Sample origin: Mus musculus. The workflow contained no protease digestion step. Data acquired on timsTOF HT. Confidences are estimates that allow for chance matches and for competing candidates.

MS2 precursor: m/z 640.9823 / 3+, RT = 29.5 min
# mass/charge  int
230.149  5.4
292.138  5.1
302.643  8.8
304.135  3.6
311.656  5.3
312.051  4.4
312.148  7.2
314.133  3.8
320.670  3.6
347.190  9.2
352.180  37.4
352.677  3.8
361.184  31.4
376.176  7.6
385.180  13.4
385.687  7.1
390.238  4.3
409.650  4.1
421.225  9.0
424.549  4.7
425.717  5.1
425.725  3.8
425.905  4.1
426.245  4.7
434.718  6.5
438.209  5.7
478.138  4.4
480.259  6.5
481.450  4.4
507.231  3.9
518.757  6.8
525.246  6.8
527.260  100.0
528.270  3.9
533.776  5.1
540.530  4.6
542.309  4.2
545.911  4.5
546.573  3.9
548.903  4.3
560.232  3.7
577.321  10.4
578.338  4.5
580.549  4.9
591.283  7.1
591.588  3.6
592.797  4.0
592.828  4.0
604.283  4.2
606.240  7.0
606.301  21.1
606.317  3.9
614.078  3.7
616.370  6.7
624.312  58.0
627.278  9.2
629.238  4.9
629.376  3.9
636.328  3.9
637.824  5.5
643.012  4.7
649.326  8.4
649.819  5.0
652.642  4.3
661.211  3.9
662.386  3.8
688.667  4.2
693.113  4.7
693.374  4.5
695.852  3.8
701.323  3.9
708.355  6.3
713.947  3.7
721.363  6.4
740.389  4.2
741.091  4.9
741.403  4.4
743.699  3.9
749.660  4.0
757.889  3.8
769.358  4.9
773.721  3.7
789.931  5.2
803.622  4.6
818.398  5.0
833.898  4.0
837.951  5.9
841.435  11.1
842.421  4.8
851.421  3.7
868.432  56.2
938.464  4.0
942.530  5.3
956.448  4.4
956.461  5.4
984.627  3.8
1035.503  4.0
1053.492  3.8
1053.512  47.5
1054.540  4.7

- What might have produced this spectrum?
  * GSGHVSVPFPDTYEITKS	0.99

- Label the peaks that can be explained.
  577.321: y5+; 740.389: y6+; 841.435: y7+; 421.225: y7++; 956.461: y8+; 1053.512: y9+; 527.260: y9++; 649.326: y11++; 438.209: b5+; 525.246: b6+; 624.312: b7+; 721.363: b8+; 361.184: b8++; 868.432: b9+; 434.718: b9++; 591.283: b12++; 938.464: y8-H2O+; 1035.503: y9-H2O+; 851.421: y15-H2O++; 507.231: b6-H2O+; 606.301: b7-H2O+; 352.180: b8-H2O++; 425.717: b9-H2O++; 693.374: a8+; 230.149: internal TK; 314.133: internal PDT; 606.240: internal PDTYE